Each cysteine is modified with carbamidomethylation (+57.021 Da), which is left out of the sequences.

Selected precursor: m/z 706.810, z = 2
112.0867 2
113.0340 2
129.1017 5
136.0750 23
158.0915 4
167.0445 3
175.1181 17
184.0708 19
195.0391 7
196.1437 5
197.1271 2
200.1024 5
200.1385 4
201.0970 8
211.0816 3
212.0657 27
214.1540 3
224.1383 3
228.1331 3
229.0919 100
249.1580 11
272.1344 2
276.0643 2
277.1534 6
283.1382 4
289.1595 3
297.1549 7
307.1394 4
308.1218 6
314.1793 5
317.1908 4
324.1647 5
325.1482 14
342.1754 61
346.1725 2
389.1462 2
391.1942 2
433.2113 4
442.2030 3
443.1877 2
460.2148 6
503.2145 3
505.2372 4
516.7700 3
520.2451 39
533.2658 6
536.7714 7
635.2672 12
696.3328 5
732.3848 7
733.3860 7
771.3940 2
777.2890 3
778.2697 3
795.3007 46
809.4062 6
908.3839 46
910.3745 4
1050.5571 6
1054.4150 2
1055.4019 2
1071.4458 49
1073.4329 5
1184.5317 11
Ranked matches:
#1 NNLYICDSGSNR (near certain)
Mods: only the fixed ones
Formula: C56H89N19O22S
Calculated mass: 1411.6150 Da
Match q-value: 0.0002
From protein: Teneurin NHL domain-containing protein (NITMOv2_3618, A0A0K2GGC8)
Protein's organism: Nitrospira moscoviensis
Order taken from the database: G9-S10
Peak annotations:
* 112.0867 = R-NH3 immonium
* 136.0750 = Y immonium
* 158.0915 = y1-NH3
* 175.1181 = y1
* 200.1385 = internal-NL-CO
* 201.0970 = a2
* 211.0816 = b2-H2O
* 212.0657 = b2-NH3
* 228.1331 = internal-NL
* 229.0919 = b2
* 249.1580 = internal-LY-CO
* 272.1344 = y2-NH3
* 276.0643 = internal-CD
* 277.1534 = internal-LY
* 289.1595 = y2
* 314.1793 = a3
* 324.1647 = b3-H2O
* 325.1482 = b3-NH3
* 342.1754 = b3
* 389.1462 = y7-H2O²⁺
* 391.1942 = internal-NLY
* 433.2113 = y4
* 503.2145 = y5-NH3
* 505.2372 = b4
* 520.2451 = y5
* 635.2672 = y6
* 777.2890 = y7-H2O
* 778.2697 = y7-NH3
* 795.3007 = y7
* 908.3839 = y8
* 1054.4150 = y9-NH3
* 1071.4458 = y9
* 1184.5317 = y10

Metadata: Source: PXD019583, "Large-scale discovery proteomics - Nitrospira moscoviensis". Sample organism: Nitrospira moscoviensis. Recorded for this sample: run type: fraction series; strain: M-1; genome: NZ_CP011801.1; material: cells; medium: NOB mineral salts medium with nitrite; setting: membrane bioreactor, steady state; extract: soluble protein fraction, high pH reversed-phase fractionated; fraction: high pH fraction 3. The proteins were cleaved with trypsin. The instrument used was Q Exactive.